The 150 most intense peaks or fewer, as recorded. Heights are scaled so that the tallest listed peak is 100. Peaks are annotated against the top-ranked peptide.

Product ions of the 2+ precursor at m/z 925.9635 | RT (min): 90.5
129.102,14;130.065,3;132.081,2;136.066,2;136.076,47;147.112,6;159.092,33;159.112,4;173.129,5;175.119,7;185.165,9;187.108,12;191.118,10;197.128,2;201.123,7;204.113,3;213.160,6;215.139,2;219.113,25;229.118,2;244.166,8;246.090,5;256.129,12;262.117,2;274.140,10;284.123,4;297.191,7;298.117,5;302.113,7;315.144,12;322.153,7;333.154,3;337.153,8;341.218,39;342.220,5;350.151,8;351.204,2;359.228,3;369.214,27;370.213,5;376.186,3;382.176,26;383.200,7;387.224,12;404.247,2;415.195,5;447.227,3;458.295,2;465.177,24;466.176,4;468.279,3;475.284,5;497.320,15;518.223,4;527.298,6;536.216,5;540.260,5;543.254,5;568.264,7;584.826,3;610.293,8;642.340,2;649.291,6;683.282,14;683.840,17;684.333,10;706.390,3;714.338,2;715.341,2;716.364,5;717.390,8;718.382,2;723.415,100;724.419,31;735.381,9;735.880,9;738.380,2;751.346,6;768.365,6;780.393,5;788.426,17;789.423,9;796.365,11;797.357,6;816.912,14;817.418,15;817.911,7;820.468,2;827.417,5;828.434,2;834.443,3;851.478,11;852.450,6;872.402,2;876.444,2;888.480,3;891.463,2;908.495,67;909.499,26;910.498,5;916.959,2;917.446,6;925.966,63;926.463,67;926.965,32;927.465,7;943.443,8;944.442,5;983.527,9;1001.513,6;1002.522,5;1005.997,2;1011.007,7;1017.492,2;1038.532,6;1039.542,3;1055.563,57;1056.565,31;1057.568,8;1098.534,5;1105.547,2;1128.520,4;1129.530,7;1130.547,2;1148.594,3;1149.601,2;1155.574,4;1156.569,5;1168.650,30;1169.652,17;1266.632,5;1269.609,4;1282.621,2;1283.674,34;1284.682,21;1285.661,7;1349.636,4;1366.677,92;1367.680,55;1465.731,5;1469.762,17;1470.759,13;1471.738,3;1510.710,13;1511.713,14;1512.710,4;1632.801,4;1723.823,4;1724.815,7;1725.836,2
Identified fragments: 147.112 y1+ +K | 244.166 y2+ +P | 341.218 y3+ +P | 497.320 y4+ +R | 723.415 y6+ +PE | 851.478 y7+ +Q | 908.495 y8+ +G | 1055.563 y9+ +F | 1168.650 y10+ +L | 584.826 y10++ | 1283.674 y11+ +D | 642.340 y11++ | 1469.762 y12+ +W | 735.381 y12++ | 1632.801 y13+ +Y | 816.912 y13++ | 219.113 b2+ +FA | 382.176 b3+ +Y | 683.282 b5+ +WD | 796.365 b6+ +L | 943.443 b7+ +F | 1128.520 b9+ +GQ | 1510.710 b12+ +PER | 129.102 y1-H2O+ | 706.390 y6-NH3+ | 834.443 y7-NH3+ | 891.463 y8-NH3+ | 1038.532 y9-NH3+ | 191.118 a2+ | 916.959 precursor-H2O++ | 917.446 precursor-NH3++ | 925.966 precursor++ | 201.123 internal-DL-CO | 229.118 internal-DL | 302.113 internal-WD | 322.153 internal-YW-CO | 333.154 internal-FGQ | 350.151 internal-YW | 376.186 internal-DLF | 415.195 internal-WDL | 465.177 internal-YWD | 536.216 internal-AYWD | 136.076 Y immonium | 159.092 W immonium | 342.220 y3+ 13C | 466.176 internal-YWD 13C | 724.419 y6+ 13C | 735.880 y12++ 13C | 817.418 y13++ 13C | 909.499 y8+ 13C | 910.498 y8+ 13C2 | 926.463 precursor++ 13C | 926.965 precursor++ 13C2 | 927.465 precursor++ 13C3 | 944.442 b7+ 13C | 1039.542 y9-NH3+ 13C | 1056.565 y9+ 13C | 1057.568 y9+ 13C2 | 1169.652 y10+ 13C | 1284.682 y11+ 13C | 1470.759 y12+ 13C | 1511.713 b12+ 13C | 1512.710 b12+ 13C2
Top candidate: FAYWDLFGQPERPPK
How sure: high
PTMs: none
Formula: C90H123N21O22
Precursor error: -1.5 ppm
Explained intensity: 64%
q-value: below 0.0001
Observed mass: 1849.912 Da
Order not shown by the fragments: F1-A2, P10-E11

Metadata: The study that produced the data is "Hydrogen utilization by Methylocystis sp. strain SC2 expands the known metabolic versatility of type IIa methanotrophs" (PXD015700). The analysed material came from Methylocystis hydrogenophila. The study tests whether the type IIa methanotroph Methylocystis sp. strain SC2 can use hydrogen together with methane to raise biomass and protein yield. Cultures were grown at different CH4/O2 ratios with or without added H2, and their proteomes were compared by label-free proteomics. Digestion enzyme: trypsin. Tandem mass spectra were obtained on Q Exactive.